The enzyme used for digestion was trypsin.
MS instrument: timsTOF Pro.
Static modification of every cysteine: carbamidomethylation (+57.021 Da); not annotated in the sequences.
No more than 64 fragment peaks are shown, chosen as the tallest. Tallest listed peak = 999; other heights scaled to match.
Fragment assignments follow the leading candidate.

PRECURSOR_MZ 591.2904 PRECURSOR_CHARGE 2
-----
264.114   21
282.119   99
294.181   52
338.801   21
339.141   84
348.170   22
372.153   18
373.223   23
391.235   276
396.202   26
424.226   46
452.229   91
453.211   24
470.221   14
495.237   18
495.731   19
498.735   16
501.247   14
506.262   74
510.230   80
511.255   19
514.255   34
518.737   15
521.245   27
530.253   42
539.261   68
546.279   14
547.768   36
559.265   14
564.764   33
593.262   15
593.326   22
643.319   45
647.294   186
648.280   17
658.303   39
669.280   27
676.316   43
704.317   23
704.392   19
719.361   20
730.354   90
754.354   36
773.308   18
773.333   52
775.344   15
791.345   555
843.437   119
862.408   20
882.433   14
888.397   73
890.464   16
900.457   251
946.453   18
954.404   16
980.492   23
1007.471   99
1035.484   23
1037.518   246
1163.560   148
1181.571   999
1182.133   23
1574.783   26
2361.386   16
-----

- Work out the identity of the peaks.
  y2 +FK (294.181), y3 +P (391.235), y4 +D (506.262), y5 +H (643.319), y6 +S (730.354), y7 +L (843.437), y8 +G (900.457), y9 +H (1037.518), y10²⁺ +G (547.768), b3 +SGH (282.119), b4 +G (339.141), b5 +L (452.229), b6 +S (539.261), b7 +H (676.316), b8 +D (791.345), b9 +P (888.397), y3-H2O (373.223), b6-H2O (521.245), b7-H2O (658.303), b8-H2O (773.333), p (1181.571), internal-LSHD (453.211)

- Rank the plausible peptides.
  SGHGLSHDPFK
Probability: 99%
Also possible: nothing close